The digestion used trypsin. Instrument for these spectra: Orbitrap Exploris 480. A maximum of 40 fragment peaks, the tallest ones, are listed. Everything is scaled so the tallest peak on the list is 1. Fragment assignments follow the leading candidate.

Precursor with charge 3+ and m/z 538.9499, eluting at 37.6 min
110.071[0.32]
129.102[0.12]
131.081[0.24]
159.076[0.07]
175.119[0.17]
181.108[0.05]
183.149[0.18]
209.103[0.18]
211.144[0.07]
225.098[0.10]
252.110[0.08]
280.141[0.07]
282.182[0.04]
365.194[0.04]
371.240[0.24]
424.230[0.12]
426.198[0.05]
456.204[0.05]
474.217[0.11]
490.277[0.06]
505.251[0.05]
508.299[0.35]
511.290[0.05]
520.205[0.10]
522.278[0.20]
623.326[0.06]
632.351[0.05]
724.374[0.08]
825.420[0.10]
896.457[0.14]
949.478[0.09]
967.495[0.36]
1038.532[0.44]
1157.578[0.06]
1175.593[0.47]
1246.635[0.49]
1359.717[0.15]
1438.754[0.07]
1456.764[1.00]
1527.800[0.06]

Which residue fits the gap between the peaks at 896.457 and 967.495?
Observed difference: 71.038. Matching residue: alanine (A). Residue mass: 71.037.

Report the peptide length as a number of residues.
Length: 16 residues.

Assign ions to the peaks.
[(175.119, "y1 +R"), (371.240, "y3 +PV"), (508.299, "y4 +H"), (623.326, "y5 +D"), (724.374, "y6 +T"), (825.420, "y7 +T"), (896.457, "y8 +A"), (967.495, "y9 +A"), (1038.532, "y10 +A"), (1175.593, "y11 +H"), (1246.635, "y12 +A"), (1359.717, "y13 +I"), (1456.764, "y14 +P"), (1527.800, "y15 +A"), (159.076, "b2 +SA"), (949.478, "y9-H2O"), (1157.578, "y11-H2O"), (1438.754, "y14-H2O"), (131.081, "a2"), (181.108, "internal AH-CO"), (183.149, "internal PI-CO"), (209.103, "internal AH"), (211.144, "internal PI"), (280.141, "internal AHA"), (282.182, "internal API"), (490.277, "internal PIAHA"), (110.071, "imm H")]

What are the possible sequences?
1) SAPIAHAAATTDHPVR (prob. 0.99)

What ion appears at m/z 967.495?
It is y9 at m/z 967.495: the last 9 residues (AATTDHPVR), charge 1+.

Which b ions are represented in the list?
b2.

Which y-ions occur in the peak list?
y1, y3, y4, y5, y6, y7, y8, y9, y10, y11, y12, y13, y14 and y15.